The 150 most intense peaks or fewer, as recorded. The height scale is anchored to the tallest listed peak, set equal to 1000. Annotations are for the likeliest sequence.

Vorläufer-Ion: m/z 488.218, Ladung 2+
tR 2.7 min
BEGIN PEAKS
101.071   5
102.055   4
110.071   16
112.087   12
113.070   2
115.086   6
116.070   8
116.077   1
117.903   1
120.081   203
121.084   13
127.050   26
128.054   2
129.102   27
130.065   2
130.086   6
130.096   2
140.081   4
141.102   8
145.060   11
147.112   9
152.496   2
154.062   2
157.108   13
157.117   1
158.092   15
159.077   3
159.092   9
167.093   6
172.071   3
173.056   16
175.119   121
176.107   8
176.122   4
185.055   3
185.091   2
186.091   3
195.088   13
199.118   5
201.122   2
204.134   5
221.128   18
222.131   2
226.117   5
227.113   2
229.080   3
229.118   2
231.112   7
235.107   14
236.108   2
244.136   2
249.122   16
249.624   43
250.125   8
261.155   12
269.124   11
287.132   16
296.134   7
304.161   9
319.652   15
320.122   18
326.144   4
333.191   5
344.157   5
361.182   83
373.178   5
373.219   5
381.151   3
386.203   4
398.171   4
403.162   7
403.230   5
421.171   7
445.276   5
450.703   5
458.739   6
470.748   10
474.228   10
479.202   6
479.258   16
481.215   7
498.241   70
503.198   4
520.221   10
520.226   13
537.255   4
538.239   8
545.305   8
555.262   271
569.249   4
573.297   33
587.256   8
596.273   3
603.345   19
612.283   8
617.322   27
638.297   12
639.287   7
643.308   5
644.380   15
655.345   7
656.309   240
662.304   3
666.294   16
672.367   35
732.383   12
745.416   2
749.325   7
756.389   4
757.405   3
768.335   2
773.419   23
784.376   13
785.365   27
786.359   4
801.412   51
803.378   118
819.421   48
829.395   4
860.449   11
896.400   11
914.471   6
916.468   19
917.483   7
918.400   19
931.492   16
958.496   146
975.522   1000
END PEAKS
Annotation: 175.119 y1, 304.161 y2, 361.182 y3, 498.241 y4, 249.624 y4++, 555.262 y5, 656.309 y6, 803.378 y7, 918.400 y8, 173.056 b2, 320.122 b3, 421.171 b4, 157.108 y1-H2O, 158.092 y1-NH3, 287.132 y2-NH3, 344.157 y3-NH3, 481.215 y4-NH3, 537.255 y5-H2O, 538.239 y5-NH3, 638.297 y6-H2O, 639.287 y6-NH3, 319.652 y6-H2O++, 785.365 y7-H2O, 786.359 y7-NH3, 450.703 y8-H2O++, 403.162 b4-H2O, 145.060 a2, 159.077 internal TG, 167.093 internal GH-CO, 195.088 internal GH, 221.128 internal FT-CO, 231.112 internal FT-H2O, 249.122 internal FT, 296.134 internal TGH, 381.151 internal GHGE, 102.055 imm(E), 110.071 imm(H), 112.087 imm(R-NH3), 120.081 imm(F), 121.084 imm(F) iso1, 176.122 y1 iso1, 222.131 internal FT-CO iso1, 250.125 y4++ iso1
Interpretation: GDFTGHGER
Assignment confidence: 0.99
Runners-up: none
Modified residues: none
Chemical formula: C40H58N14O15
Monoisotopic mass: 974.4206 Da
Share of listed intensity explained: 44%
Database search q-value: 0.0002
Neutral mass: 974.421 Da

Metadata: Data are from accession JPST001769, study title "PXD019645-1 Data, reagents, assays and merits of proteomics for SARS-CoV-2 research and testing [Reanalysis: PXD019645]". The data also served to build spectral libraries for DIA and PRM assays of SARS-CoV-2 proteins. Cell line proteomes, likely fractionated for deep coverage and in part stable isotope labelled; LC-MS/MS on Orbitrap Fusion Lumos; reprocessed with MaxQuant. Protease: trypsin. Acquired on Orbitrap Fusion Lumos.